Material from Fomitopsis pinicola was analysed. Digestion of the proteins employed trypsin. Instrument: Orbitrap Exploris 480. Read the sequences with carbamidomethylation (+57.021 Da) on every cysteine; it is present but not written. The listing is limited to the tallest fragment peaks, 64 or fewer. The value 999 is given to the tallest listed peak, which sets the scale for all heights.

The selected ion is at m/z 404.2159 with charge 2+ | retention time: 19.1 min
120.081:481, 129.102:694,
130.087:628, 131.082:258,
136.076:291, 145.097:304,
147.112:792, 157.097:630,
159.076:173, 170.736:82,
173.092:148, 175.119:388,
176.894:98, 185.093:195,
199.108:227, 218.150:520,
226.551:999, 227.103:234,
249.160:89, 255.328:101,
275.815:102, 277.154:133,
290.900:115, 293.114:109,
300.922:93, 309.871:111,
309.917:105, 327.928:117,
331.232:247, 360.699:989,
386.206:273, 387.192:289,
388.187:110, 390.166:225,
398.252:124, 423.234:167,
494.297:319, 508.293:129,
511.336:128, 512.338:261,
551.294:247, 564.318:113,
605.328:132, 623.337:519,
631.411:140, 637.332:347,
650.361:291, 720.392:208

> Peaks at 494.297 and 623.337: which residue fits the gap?
The residue matching the gap of 129.040 is glutamate (E), residue mass 129.043.

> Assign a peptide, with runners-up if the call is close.
SPEYLAK
Conf.: very strong, 99%
Other contenders: -

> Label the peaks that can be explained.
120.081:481 [?], 129.102:694 [y1-H2O],
130.087:628 [y1-NH3], 131.082:258 [?],
136.076:291 [imm(Y)], 145.097:304 [?],
147.112:792 [y1], 157.097:630 [a2],
159.076:173 [?], 170.736:82 [?],
173.092:148 [?], 175.119:388 [?],
176.894:98 [?], 185.093:195 [b2],
199.108:227 [int(PE-CO)], 218.150:520 [y2],
226.551:999 [?], 227.103:234 [int(PE)],
249.160:89 [int(YL-CO)], 255.328:101 [?],
275.815:102 [?], 277.154:133 [int(YL)],
290.900:115 [?], 293.114:109 [int(EY)],
300.922:93 [?], 309.871:111 [?],
309.917:105 [?], 327.928:117 [?],
331.232:247 [y3], 360.699:989 [y6²⁺],
386.206:273 [?], 387.192:289 [?],
388.187:110 [?], 390.166:225 [int(PEY)],
398.252:124 [?], 423.234:167 [?],
494.297:319 [y4], 508.293:129 [?],
511.336:128 [?], 512.338:261 [?],
551.294:247 [?], 564.318:113 [?],
605.328:132 [y5-H2O], 623.337:519 [y5],
631.411:140 [?], 637.332:347 [?],
650.361:291 [?], 720.392:208 [y6]

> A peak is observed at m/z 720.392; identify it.
Assignment for m/z 720.392: y6, i.e. the last 6 residues (PEYLAK), charge 1+.